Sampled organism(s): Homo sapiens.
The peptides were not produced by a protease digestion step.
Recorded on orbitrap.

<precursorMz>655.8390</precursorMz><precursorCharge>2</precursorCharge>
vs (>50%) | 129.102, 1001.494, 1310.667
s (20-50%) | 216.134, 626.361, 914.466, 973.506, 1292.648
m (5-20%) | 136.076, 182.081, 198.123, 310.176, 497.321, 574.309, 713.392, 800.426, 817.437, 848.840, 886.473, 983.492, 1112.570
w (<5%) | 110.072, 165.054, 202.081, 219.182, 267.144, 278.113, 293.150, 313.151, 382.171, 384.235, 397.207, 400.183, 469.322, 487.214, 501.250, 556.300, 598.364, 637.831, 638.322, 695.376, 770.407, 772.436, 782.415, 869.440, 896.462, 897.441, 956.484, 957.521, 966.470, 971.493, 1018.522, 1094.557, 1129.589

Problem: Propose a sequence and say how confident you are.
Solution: RLNLESSNSKY (99%)

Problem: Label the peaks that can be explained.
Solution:
mz,ion
182.081,y_1
310.176,y_2
397.207,y_3
384.235,b_3
497.321,b_4
626.361,b_5
713.392,b_6
800.426,b_7
914.466,b_8
1001.494,b_9
501.250,b_9 2+
1129.589,b_10
293.150,y_2-NH3
695.376,b_6-H2O
782.415,b_7-H2O
896.462,b_8-H2O
897.441,b_8-NH3
983.492,b_9-H2O
1112.570,b_10-NH3
556.300,b_10-H2O 2+
469.322,a_4
598.364,a_5
886.473,a_8
973.506,a_9
1310.667,precursor
198.123,int SK-H2O
202.081,int SN
216.134,int SK
136.076,immonium Y

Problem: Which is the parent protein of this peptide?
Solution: Cell division cycle protein 27 homolog (CDC27, P30260), residues 214 to 224.

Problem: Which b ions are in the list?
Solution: b3, b4, b5, b6, b7, b8, b9 and b10.

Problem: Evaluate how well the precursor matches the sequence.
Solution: The theoretical m/z is 655.8386, which gives an error of +0.6 ppm.

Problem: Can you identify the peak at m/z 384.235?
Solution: The ion b_3 accounts for m/z 384.235: the first 3 residues (RLN), charge 1+.